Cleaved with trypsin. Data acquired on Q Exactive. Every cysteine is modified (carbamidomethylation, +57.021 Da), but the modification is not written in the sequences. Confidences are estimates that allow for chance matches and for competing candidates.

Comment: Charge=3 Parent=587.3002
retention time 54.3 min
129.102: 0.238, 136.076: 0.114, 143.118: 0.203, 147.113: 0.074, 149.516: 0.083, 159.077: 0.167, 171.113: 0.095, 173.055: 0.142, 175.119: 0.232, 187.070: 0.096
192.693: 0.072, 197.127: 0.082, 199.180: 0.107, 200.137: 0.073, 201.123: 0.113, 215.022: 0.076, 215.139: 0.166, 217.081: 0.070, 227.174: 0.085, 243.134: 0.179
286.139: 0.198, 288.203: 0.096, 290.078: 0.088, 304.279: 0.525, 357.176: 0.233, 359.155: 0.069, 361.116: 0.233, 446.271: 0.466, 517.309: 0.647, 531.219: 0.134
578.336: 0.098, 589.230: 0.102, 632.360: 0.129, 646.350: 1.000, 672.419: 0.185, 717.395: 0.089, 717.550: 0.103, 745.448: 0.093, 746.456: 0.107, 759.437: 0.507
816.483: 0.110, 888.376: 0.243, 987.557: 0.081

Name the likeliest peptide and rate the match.
AVCEALDELLEASALR
Probability correct: 99%

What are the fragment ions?
143.118	a2+
159.077	internal AS
171.113	b2+
175.119	y1+
199.180	internal LL-CO
215.139	internal EL-CO
227.174	internal LL
243.134	internal EL
288.203	y2+
290.078	internal CE
359.155	internal EASA
361.116	internal CEA
446.271	y4+
517.309	y5+
531.219	b5+
646.350	y6+
759.437	y7+
888.376	b8+

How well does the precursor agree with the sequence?
Compared with the calculated m/z (587.3013), the error amounts to -1.9 ppm.

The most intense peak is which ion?
The ion y6+ accounts for m/z 646.350: the last 6 residues (EASALR), charge 1+.